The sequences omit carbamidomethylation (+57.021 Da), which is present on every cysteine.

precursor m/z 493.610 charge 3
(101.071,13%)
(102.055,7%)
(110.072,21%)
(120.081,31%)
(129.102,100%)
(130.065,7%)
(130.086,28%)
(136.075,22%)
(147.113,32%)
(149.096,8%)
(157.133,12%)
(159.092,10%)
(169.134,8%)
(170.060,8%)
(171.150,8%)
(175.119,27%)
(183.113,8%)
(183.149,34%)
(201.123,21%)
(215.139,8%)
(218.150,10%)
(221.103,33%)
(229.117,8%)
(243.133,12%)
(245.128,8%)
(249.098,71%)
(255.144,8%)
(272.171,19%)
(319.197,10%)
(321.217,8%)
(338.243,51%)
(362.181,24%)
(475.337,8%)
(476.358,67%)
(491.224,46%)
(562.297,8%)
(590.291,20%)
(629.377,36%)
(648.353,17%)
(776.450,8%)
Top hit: (pyro)-QHIEVLKESLTAK
Estimated confidence: 0.99
Modifications: cyclisation to pyroglutamate on the N-terminus
Theoretical neutral mass: 1477.8140 Da
Bond coverage: 9 of 12
Precursor neutral mass: 1477.808 Da
Residues the ladder does not order: Q1-H2, E8-L10
Assignments:
129.102,y1-H2O
249.098,b2
491.224,b4
221.103,a2
147.113,y1
130.086,y1-NH3
362.181,b3
110.072,H immonium
201.123,y2-NH3
590.291,b5
648.353,y6
101.071,Q immonium
319.197,y3
218.150,y2
776.450,y7
562.297,a5
102.055,E immonium

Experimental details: Organism: Homo sapiens. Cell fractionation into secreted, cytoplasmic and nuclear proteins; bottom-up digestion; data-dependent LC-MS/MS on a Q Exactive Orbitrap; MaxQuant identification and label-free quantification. The sample: strain: primary human umbilical vein endothelial cells (HUVEC); material: cells; extract: nuclear protein fraction; treatment: untreated control; method: Q Exactive, data-dependent label-free. The digest was prepared with trypsin. Dissociation method: HCD.